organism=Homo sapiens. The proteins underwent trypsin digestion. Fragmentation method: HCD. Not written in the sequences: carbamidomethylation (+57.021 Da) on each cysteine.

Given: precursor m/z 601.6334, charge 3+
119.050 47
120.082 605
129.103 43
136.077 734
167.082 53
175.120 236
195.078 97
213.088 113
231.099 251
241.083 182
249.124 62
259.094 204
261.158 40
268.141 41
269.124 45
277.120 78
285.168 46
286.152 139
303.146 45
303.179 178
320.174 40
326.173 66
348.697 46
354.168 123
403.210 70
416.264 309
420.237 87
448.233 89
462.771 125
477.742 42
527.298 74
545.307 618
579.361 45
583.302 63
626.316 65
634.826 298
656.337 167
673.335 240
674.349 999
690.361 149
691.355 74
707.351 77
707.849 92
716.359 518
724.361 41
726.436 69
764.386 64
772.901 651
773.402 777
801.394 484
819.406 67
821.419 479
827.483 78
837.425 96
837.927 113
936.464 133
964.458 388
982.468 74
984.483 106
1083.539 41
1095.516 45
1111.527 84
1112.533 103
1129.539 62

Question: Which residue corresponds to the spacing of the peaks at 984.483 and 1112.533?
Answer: The difference is 128.050, which corresponds to glutamine (Q), residue mass 128.059.

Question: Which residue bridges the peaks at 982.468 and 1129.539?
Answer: For a gap of 147.071, the match is phenylalanine (F), with residue mass 147.068.

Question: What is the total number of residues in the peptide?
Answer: 13 residues in total.

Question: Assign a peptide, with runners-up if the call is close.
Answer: EELYRQYFEEIQR
Reliability: 99%

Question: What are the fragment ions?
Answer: Imm-F = 120.08; Imm-Y = 136.08; y1 = 175.12; a2 = 231.10; b2-H2O = 241.08; FE-CO internal = 249.12; b2 = 259.09; FE internal = 277.12; y2-H2O = 285.17; y2-NH3 = 286.15; y2 = 303.18; YR internal = 320.17; b3-H2O = 354.17; y3 = 416.26; YRQ internal = 448.23; y4-H2O = 527.30; y4 = 545.31; y9-NH3++ = 626.32; y9++ = 634.83; y5-H2O = 656.34; b5-H2O = 673.34; y5 = 674.35; y10-H2O++ = 707.35; y10-NH3++ = 707.85; y10++ = 716.36; y11-NH3++ = 764.39; y11++ = 772.90; y11++ 13C = 773.40; b6-H2O = 801.39; b6 = 819.41; y6 = 821.42; y12++ = 837.43; y12++ 13C = 837.93; b7-H2O = 964.46; b7 = 982.47; y7 = 984.48; y8-NH3 = 1095.52; b8-H2O = 1111.53; y8 = 1112.53; b8 = 1129.54

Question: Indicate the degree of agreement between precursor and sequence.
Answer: That is an error of +8.2 ppm, since the calculated m/z is 601.6284.

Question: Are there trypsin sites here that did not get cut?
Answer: n = 1; after R5.

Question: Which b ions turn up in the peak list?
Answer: b2, b6, b7 and b8.